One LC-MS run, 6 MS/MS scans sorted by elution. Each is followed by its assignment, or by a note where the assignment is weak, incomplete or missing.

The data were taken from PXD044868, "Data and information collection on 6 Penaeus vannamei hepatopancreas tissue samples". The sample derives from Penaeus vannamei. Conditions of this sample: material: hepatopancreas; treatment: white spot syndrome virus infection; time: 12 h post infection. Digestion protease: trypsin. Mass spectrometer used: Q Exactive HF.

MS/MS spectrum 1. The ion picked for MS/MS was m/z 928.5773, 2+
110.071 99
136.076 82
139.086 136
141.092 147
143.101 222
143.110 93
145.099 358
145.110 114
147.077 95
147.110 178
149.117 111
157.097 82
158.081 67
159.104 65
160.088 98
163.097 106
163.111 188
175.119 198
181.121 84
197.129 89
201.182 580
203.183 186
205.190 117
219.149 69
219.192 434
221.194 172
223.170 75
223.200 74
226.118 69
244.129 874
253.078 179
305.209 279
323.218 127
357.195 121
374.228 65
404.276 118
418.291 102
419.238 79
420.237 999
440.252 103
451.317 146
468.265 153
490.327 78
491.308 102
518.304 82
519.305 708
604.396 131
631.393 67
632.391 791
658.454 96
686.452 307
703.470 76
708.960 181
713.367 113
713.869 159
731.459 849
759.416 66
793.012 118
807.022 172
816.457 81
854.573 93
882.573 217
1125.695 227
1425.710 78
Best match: (itraq8)-DVIVPVGK(itraq8)PVPQ
Conf.: 99%
Chemical formula: C72[13C]14H146N20[15N]2O22 | Calculated mass: 1855.1392 Da
Assigned peaks: b1 at 420.237; y2 at 244.129; b4 at 731.459; b3 at 632.391; b2 at 519.305; internal-PVGK(itraq8) at 686.452; y8 at 1125.695; internal-PVGK(itraq8)PV at 882.573; b8++ at 708.960; b10++ at 807.022; a3 at 604.396; y4 at 440.252; a2 at 491.308; y1 at 147.077; internal-VP at 197.129; internal-VG at 157.097; internal-GK(itraq8) at 490.327; a4 at 703.470; y2-H2O at 226.118

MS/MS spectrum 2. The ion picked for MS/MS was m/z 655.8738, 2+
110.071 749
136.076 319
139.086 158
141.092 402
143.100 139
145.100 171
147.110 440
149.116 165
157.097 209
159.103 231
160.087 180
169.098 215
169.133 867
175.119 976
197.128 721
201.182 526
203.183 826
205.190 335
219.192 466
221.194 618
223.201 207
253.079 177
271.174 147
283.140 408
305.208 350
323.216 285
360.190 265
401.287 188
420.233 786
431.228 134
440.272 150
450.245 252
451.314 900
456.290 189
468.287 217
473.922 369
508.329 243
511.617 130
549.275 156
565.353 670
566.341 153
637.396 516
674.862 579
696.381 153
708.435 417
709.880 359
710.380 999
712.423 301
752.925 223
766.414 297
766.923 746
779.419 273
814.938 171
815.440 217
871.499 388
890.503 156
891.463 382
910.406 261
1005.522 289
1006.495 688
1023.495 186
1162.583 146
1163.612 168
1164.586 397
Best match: SGVPVYAWK(itraq8)
Conf.: 80%
Assigned peaks: y1 at 451.314; y2 at 637.396; y3 at 708.435; y4 at 871.499; imm Y at 136.076

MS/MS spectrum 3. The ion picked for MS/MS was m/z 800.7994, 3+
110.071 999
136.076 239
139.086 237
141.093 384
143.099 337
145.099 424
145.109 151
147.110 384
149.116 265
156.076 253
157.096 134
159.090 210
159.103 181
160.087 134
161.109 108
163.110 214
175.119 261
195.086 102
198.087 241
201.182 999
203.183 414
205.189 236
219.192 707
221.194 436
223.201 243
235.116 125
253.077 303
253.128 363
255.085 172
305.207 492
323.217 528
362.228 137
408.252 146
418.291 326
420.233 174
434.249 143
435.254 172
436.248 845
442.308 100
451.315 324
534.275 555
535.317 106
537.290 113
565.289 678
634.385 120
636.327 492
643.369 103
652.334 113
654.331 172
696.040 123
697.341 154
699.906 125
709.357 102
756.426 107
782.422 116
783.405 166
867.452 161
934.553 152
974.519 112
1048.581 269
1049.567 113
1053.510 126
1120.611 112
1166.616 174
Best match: (itraq8)-GGN(deam)YIGWLHVDK(itraq8)K(itraq8)
Conf.: 75%
Assigned peaks: imm H at 110.071; b3 at 534.275; tag ion at 305.207; y1 at 451.315; imm Y at 136.076; imm W at 159.090; b8 at 1166.616; b6 at 867.452; b4 at 697.341; b1 at 362.228; b7 at 1053.510; b9++ at 652.334; y2++ at 442.308

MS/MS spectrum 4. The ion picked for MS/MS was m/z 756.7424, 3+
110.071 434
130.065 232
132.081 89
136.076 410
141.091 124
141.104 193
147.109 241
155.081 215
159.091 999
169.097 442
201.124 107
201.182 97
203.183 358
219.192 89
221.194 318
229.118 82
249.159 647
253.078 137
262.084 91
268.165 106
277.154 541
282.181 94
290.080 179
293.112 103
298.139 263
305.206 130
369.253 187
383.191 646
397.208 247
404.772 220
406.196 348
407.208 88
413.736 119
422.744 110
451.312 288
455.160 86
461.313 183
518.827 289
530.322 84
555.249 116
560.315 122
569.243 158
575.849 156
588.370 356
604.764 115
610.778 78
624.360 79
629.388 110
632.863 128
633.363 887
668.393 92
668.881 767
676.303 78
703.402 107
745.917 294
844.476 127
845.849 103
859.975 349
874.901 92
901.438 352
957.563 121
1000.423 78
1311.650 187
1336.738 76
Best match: (itraq8)-PAGVNTLPAELPEDLQGSR
Conf.: 80%
Assigned peaks: y8 at 901.438; y12 at 1311.650; b6 at 844.476; y5 at 560.315; b7 at 957.563; b4 at 629.388; b3 at 530.322

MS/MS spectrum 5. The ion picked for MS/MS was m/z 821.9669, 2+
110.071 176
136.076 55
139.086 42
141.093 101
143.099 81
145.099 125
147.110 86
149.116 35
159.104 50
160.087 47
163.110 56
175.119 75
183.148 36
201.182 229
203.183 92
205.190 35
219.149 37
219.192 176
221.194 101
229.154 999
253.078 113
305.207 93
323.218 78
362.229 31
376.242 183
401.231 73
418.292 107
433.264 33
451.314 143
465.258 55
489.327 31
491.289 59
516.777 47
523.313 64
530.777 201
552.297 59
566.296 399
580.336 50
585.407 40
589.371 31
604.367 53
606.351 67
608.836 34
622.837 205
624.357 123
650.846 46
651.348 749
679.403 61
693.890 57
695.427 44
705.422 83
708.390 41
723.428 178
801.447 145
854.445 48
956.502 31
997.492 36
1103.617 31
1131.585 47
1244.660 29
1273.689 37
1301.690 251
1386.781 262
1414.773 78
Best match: (itraq8)-GARPDQMALGIPL
Conf.: 99%
Chemical formula: C65[13C]7H123N20[15N]O20S | Calculated mass: 1641.9179 Da
Assigned peaks: y2 at 229.154; b10++ at 651.348; b8++ at 566.296; a11 at 1386.781; b10 at 1301.690; b9++ at 622.837; b7++ at 530.777; b5 at 801.447; b11 at 1414.773; b6++ at 465.258; b8 at 1131.585; a10 at 1273.689; b3 at 589.371; b1 at 362.229; b9 at 1244.660

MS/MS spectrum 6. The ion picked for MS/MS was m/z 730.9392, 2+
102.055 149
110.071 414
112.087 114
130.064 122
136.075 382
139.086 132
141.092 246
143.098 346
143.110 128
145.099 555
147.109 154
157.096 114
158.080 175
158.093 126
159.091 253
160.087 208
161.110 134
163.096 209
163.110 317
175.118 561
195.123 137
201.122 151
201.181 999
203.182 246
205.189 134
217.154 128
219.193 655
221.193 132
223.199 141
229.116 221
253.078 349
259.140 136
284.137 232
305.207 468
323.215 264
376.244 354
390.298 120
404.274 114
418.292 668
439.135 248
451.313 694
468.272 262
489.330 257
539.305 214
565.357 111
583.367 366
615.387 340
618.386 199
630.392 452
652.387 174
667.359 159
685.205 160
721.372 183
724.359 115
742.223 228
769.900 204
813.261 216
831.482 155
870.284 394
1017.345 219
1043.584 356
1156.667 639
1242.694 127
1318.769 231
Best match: (itraq8)-LANIDQLITR
Conf.: 55%
Assigned peaks: b1 at 418.292; y1 at 175.118; y5 at 630.392; y9 at 1043.584; b2 at 489.330; b5 at 831.482; y2-NH3 at 259.140; y1-NH3 at 158.093; a1 at 390.298; imm R-NH3 at 112.087